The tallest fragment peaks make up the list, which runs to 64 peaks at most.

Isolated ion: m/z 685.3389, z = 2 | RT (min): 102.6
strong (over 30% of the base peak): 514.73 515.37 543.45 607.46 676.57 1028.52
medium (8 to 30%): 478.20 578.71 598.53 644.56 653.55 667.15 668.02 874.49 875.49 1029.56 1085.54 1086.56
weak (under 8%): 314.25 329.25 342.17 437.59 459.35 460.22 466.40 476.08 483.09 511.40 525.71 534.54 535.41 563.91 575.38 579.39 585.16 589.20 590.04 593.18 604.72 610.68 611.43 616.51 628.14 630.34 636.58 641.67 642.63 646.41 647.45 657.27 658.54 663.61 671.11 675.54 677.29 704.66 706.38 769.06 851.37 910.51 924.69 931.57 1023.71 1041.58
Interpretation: GVGAGPGPMGLM(+15.99)GPR [0.80]; else GVGAGPGPM(+15.99)GLMGPR [0.20]
The fragments leave the site open.
Protein match: Alpha2 chain of type I collagen (COL1A2, A0A1S7J1Y9)
Taxon: Sus scrofa
Matched peaks (best match): {"y3": 329.25, "y6": 646.41, "y8": 874.49, "y9": 931.57, "y10": 1028.52, "y10^2+": 514.73, "y11": 1085.54, "y11^2+": 543.45, "y12^2+": 578.71, "y13^2+": 607.46, "b5": 342.17, "b12": 1041.58, "y4-NH3": 459.35, "b7-H2O": 478.20, "b8-H2O": 575.38, "b9-H2O": 706.38, "a5": 314.25, "prec-H2O^2+": 676.57, "y6 isotope": 647.45, "y8 isotope": 875.49, "y10 isotope": 1029.56, "y11 isotope": 1086.56}

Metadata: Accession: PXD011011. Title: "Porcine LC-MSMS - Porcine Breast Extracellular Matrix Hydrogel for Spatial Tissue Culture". In terms of species, the sample is from Sus scrofa domesticus. Proteins were cut into peptides with trypsin. The instrument used was LTQ Orbitrap Elite. Fragment masses are of low resolution, good to about 0.5 m/z.